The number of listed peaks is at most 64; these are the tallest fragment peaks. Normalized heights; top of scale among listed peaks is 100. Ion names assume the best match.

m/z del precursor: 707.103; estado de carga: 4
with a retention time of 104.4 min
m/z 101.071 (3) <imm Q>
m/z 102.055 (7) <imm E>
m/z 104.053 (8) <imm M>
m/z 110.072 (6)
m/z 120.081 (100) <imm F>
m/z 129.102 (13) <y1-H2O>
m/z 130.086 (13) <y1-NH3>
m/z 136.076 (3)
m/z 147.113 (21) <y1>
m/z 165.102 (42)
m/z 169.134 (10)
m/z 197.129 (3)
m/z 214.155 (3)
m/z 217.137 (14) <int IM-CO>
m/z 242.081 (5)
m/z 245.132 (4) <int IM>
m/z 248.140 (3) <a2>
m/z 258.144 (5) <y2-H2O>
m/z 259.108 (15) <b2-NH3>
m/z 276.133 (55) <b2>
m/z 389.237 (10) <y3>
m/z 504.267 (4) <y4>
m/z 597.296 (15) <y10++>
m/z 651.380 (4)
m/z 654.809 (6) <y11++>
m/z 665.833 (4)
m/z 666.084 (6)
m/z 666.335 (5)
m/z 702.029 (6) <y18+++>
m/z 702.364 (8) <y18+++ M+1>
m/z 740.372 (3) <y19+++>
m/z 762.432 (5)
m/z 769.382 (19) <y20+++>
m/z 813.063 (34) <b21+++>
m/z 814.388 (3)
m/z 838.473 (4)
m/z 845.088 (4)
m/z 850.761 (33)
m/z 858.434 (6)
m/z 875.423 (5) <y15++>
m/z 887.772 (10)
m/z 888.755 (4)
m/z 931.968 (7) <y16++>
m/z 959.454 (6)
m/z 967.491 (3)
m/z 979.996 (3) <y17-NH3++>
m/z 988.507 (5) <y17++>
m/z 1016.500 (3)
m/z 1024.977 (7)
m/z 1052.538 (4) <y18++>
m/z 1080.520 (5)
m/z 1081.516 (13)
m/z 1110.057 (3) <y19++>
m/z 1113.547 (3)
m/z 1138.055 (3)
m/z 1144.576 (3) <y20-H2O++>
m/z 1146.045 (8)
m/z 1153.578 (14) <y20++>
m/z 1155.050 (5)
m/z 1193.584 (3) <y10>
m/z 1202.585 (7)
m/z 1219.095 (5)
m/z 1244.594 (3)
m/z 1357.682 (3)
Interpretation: FQIMSDQIIGRIDDMSSRIDDLEK (99%)
Mods: none; Molecular formula: C119H197N33O42S2; Calculated monoisotopic mass: 2824.3735 Da; Intensity explained: 64%; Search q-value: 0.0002; Source protein: Heat shock factor-binding protein 1 (Hsbp1, Q9CQZ1); Taxon: Mus musculus

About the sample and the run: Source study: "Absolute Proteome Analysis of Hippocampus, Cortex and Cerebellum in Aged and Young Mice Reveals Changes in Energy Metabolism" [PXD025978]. Sample from Mus musculus. Experimental condition: strain: C57BL/10J; extract: SDS lysate, MED FASP LysC and trypsin digest. The sample was digested using trypsin. The mass spectrometer used was Q Exactive HF, with HCD as the fragmentation method.